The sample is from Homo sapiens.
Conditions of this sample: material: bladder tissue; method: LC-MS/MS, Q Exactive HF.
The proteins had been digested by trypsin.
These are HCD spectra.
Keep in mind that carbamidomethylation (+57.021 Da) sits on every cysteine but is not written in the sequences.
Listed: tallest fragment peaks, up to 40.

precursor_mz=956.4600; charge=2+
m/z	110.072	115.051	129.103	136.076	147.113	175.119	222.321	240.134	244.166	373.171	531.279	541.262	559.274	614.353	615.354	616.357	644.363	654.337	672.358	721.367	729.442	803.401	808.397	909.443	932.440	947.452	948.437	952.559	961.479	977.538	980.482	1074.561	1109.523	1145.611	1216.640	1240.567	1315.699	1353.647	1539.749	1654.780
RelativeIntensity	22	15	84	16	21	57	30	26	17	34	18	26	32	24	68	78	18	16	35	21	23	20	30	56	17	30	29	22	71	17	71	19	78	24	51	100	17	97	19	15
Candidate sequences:
- KEDSVLMEATSGGPTSFR (prob. 0.99)
Modifications: none
Mass error: +0.6 ppm
Matched intensity: 56%
Observed mass: 1910.905 Da
Peak annotations: int. GG at 115.051; y1 at 175.119; b2-18 at 240.134; b3 at 373.171; a5 at 531.279; b5-18 at 541.262; b5 at 559.274; a6 at 644.363; b6 at 672.358; y7 at 721.367; b7 at 803.401; y8 at 808.397; y9 at 909.443; b8 at 932.440; p-18^2+ at 947.452; y10 at 980.482; y11 at 1109.523; y12 at 1240.567; y13 at 1353.647; y15 at 1539.749; y16 at 1654.780